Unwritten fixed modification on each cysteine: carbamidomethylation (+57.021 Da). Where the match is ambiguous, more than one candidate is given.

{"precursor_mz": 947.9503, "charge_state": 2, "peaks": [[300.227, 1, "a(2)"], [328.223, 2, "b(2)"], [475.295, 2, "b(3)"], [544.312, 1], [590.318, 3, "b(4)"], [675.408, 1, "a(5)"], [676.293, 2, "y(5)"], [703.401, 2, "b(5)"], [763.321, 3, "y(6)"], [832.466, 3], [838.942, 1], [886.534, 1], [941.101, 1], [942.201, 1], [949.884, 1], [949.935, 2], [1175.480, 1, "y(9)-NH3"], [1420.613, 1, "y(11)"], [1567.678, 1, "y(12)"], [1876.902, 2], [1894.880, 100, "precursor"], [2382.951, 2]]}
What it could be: {"K(hib)IFDLQDWSQEDER": "40%"}
Observed mass: 1893.886 Da

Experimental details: The sample under study is from Mus musculus. The protein sample was treated with trypsin for digestion. The spectra were recorded on timsTOF Pro. Multiply charged fragments may be listed at their singly charged m/z, since the data were charge-deconvoluted.